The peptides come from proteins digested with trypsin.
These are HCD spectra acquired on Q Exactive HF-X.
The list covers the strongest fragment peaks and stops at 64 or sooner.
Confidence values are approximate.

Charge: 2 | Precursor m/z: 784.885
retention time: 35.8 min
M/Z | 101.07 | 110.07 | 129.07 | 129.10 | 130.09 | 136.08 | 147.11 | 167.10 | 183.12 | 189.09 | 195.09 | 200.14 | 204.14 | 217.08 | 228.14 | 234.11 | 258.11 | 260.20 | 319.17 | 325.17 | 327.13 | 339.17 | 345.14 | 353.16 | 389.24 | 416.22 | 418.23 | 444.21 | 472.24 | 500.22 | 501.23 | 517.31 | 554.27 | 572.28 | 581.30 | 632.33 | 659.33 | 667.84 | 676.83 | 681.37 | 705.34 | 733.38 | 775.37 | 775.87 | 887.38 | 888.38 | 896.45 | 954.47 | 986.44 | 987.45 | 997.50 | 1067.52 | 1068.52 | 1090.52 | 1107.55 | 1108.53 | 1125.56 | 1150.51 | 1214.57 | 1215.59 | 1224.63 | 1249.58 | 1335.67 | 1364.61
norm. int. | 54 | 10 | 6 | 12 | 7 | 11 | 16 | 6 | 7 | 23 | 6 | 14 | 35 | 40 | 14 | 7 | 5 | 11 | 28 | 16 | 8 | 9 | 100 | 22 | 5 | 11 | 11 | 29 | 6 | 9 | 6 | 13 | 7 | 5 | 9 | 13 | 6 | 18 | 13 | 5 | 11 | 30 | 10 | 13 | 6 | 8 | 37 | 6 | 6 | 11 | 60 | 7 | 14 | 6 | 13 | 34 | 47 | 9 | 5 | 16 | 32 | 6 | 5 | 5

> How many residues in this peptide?
Number of residues: 13.

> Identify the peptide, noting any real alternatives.
1) SEQVQTYTDQELK - 0.99

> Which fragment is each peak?
y1: 147.11
y2: 260.20
y3: 389.24
y4: 517.31
y5: 632.33
y6: 733.38
y7: 896.45
y8: 997.50
y9: 1125.56
y10: 1224.63
b2: 217.08
b3: 345.14
b4: 444.21
b5: 572.28
y1-H2O: 129.10
y1-NH3: 130.09
y9-H2O: 1107.55
y9-NH3: 1108.53
y9-H2O^2+: 554.27
y11-NH3: 1335.67
y11-H2O^2+: 667.84
b3-H2O: 327.13
a2: 189.09
a4: 416.22
internal QV-CO: 200.14
internal QV: 228.14
internal EQ: 258.11
imm. Q: 101.07
imm. Y: 136.08
Probably mixed in: SAGHFNASDVYVDGK/2 at m/z 783.87, with y2 204.14, y3 319.17, b4 353.16, y4 418.23, y5 581.30, b9 887.38, b10 986.44, y10 1067.52